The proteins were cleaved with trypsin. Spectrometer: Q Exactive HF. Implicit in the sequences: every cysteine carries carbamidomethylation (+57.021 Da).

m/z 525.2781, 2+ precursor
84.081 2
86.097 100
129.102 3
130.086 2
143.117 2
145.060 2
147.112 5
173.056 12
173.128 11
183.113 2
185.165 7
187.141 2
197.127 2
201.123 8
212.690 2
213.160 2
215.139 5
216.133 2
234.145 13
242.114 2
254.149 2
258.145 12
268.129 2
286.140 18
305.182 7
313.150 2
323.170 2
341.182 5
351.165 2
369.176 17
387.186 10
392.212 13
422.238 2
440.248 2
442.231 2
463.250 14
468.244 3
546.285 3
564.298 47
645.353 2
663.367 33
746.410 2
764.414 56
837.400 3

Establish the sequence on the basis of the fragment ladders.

The precursor has m/z 525.2781 and charge 2+, which gives a neutral mass of 1048.542 Da.

y ladder from the C-terminus, baseline water + proton = 19.018:
y1 147.112: +128.094 = K
y2 234.145: +87.033 = S
y3 305.182: +71.037 = A
y4 392.212: +87.030 = S
y5 463.250: +71.038 = A
y6 564.298: +101.048 = T
y7 663.367: +99.069 = V
y8 764.414: +101.047 = T
Subtracting the last y ion from MH+: 285.13 = a gap consistent with E + R, or V + W

b-ion ladder, read starting at the N-terminus, from a single proton (1.007):
b2 173.056: +172.049 = a gap consistent with D + G
b3 286.140: +113.084 = L/I
b4 387.186: +101.046 = T

Together the steps give <172.049>LTVTASASK, with each open stretch written as its mass. L = Leu or Ile.

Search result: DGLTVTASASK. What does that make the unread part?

DG weighs 172.048, for the gap of 172.049.
Whole peptide: calculated 1048.540 Da, measured 1048.542.

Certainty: 99%
Explained peaks: 84.081: imm(K-NH3), 86.097: imm(L/I), 129.102: y1-H2O, 130.086: y1-NH3, 145.060: a2, 147.112: y1, 173.056: b2, 173.128: int TV-CO, 183.113: int TV-H2O, 197.127: int LT-H2O, 201.123: int TV, 215.139: int LT, 216.133: y2-H2O, 234.145: y2, 258.145: a3, 268.129: b3-H2O, 286.140: b3, 305.182: y3, 369.176: b4-H2O, 387.186: b4, 392.212: y4, 463.250: y5, 468.244: b5-H2O, 546.285: y6-H2O, 564.298: y6, 645.353: y7-H2O, 663.367: y7, 746.410: y8-H2O, 764.414: y8